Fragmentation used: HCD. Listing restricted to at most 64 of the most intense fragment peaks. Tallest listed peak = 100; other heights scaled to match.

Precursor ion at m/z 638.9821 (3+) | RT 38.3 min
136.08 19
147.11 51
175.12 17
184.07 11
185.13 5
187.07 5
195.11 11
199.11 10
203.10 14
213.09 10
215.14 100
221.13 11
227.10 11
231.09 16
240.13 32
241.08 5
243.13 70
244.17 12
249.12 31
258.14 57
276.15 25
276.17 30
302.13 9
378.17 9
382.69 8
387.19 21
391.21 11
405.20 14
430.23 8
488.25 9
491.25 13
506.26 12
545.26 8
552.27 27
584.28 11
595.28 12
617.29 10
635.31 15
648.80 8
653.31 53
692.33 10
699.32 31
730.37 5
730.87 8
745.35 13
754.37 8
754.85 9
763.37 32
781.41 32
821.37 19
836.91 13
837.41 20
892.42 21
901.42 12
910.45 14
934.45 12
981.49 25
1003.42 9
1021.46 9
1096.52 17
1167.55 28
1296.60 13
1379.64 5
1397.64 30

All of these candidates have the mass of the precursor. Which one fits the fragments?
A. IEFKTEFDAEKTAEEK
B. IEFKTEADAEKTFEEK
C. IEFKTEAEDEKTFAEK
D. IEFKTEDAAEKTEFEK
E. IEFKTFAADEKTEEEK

Result: B, IEFKTEADAEKTFEEK.

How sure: high
Fragment annotation:
y1+ 147.11
internal AD 187.07
y3++ 203.10
a2+ 215.14
internal TF-CO 221.13
b2+ 243.13
internal TF 249.12
y2-H2O+ 258.14
y2+ 276.15
internal FK 276.17
internal TEA 302.13
internal TFE 378.17
y6-NH3++ 382.69
y3-H2O+ 387.19
y6++ 391.21
y3+ 405.20
internal KTEA 430.23
y8++ 491.25
internal EFKT 506.26
y4+ 552.27
y10++ 584.28
y5-H2O+ 635.31
y11++ 648.80
y5+ 653.31
y12++ 699.32
b6-H2O+ 730.37
y13-H2O++ 754.37
y13-NH3++ 754.85
y13++ 763.37
y6+ 781.41
y14++ 836.91
y14++ isotope 837.41
y15-H2O++ 892.42
y15++ 901.42
y7+ 910.45
b8+ 934.45
y8+ 981.49
y9+ 1096.52
y10+ 1167.55
y11+ 1296.60
y12+ 1397.64